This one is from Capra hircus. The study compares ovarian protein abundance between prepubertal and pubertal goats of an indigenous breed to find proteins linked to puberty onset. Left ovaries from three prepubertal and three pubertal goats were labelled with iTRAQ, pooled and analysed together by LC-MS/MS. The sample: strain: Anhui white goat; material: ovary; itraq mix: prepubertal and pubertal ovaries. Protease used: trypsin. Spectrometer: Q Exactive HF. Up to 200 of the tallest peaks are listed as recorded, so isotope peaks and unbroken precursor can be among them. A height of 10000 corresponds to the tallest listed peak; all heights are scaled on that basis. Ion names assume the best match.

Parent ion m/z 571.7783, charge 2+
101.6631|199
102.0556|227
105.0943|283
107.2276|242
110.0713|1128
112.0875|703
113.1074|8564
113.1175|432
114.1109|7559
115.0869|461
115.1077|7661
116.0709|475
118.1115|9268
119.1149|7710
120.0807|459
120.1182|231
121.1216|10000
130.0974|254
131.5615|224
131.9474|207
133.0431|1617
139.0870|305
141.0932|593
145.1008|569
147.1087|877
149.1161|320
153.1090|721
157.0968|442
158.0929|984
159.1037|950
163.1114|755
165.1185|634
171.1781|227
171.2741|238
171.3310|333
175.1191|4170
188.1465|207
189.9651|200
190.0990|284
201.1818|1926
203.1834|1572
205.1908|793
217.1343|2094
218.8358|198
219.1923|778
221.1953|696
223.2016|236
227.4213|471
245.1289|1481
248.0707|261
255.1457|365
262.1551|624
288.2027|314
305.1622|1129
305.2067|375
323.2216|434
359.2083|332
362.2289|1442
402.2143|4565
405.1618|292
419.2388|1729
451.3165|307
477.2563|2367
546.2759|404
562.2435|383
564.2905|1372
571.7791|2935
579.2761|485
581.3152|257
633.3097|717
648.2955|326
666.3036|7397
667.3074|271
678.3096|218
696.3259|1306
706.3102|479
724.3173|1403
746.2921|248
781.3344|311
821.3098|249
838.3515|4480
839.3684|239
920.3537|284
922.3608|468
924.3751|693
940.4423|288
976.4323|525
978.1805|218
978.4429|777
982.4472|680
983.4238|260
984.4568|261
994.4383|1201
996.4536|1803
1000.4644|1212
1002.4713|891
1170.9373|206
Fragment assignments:
175.1191  y1
419.2388  y3
579.2761  y4
666.3036  y5
781.3344  y6
362.2289  b1
477.2563  b2
564.2905  b3
724.3173  b4
158.0929  y1-NH3
305.1622  y2-NH3
402.2143  y3-NH3
562.2435  y4-NH3
648.2955  y5-H2O
546.2759  b3-H2O
706.3102  b4-H2O
696.3259  a4
571.7791  p++
112.0875  R-NH3 immonium
133.0431  C(cam) immonium
113.1074  tag reporter
113.1175  tag reporter
114.1109  tag reporter
115.1077  tag reporter
118.1115  tag reporter
119.1149  tag reporter
120.1182  tag reporter
121.1216  tag reporter
667.3074  y5 isotope
Likeliest peptide: (+304.21)-GDSC(+57.02)PFR
Estimated confidence: highly likely
Modifications: an iTRAQ 8-plex tag on the N-terminus and carbamidomethylation on C4; Calculated mass: 1141.5493 Da; Order taken from the database: P5-F6